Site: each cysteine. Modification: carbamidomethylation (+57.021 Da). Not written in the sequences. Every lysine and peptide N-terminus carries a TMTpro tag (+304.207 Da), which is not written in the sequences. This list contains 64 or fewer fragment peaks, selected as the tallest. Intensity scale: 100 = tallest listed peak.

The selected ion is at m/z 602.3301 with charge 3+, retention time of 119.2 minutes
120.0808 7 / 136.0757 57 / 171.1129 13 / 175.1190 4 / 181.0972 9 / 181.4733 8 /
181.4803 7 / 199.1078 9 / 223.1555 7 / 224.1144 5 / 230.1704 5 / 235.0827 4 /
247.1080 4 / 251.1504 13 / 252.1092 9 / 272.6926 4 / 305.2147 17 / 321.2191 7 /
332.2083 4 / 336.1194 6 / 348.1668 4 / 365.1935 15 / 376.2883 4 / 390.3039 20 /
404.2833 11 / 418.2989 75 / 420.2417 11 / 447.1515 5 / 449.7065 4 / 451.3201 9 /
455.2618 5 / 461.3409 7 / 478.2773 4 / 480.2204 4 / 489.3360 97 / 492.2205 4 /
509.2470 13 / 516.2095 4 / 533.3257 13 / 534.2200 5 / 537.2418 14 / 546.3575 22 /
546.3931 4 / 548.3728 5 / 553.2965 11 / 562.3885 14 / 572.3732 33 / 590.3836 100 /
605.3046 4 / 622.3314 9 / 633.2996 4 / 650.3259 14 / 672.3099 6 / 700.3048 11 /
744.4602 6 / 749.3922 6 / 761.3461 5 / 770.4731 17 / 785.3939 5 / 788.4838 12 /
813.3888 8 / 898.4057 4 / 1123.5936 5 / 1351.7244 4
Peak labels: 136.0757 [Imm-Y], 171.1129 [internal TP-CO], 181.0972 [internal TP-H2O], 199.1078 [internal TP], 223.1555 [internal HL-CO], 224.1144 [internal NH-CO], 251.1504 [internal HL], 252.1092 [internal NH], 305.2147 [intact tag], 336.1194 [internal YGD], 365.1935 [internal LNH], 390.3039 [a1], 418.2989 [b1], 455.2618 [y4], 461.3409 [a2], 478.2773 [internal LNHL], 480.2204 [internal DLNH], 489.3360 [b2], 534.2200 [internal PTYGD], 562.3885 [a3], 572.3732 [b3-H2O], 590.3836 [b3], 770.4731 [b5-H2O], 788.4838 [b5], 1123.5936 [b8]
Best hit: LATPTYGDLNHLVS (prob. 0.80)
Observed mass: 1803.968 Da

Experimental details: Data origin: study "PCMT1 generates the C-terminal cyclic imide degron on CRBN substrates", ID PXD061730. Species listed for the study: Homo sapiens and Mus musculus. Proteins were digested with trypsin. The mass spectrometer used was Orbitrap Eclipse, with HCD as the fragmentation method.